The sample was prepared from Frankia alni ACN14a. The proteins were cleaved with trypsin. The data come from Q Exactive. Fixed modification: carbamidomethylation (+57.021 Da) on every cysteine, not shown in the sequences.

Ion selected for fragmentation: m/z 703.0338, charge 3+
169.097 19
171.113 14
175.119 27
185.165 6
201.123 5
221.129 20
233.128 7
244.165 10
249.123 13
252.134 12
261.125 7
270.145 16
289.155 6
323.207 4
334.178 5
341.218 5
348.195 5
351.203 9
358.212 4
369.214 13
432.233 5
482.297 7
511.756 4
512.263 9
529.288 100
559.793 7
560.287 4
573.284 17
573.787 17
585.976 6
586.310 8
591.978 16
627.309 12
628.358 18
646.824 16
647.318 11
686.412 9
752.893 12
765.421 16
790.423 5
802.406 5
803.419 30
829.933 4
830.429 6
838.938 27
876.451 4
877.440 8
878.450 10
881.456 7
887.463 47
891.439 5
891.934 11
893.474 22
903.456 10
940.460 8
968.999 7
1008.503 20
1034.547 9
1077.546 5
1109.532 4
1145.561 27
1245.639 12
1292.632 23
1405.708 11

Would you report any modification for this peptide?
Modifications to report: none.

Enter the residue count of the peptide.
The peptide is 18 residues long.

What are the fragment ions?
y1 +R at 175.12, y3 +AW at 432.23, y4 +P at 529.29, y5 +V at 628.36, y6 +H at 765.42, y7 +Q at 893.47, y8 +D at 1008.50, y9 +H at 1145.56, y9^2 at 573.28, y10 +F at 1292.63, y10^2 at 646.82, y11 +L at 1405.71, y12^2 +V at 752.89, y13^2 +T at 803.42, y14^2 +A at 838.94, y15^2 +P at 887.46, y15^3 at 591.98, y16^2 +Y at 969.00, b2 +GI at 171.11, b3 +Y at 334.18, y4-17 at 512.26, y7-17 at 876.45, y14-17^2 at 830.43, y15-18^2 at 878.45, internal PA at 169.10, internal TV at 201.12, internal YP-28 at 233.13, internal PAT-18 at 252.13, internal YP at 261.13, internal PAT at 270.15, internal PATV at 369.21, internal PATVL at 482.30, y9^2+i at 573.79

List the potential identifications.
GIYPATVLFHDQHVPAWR 99%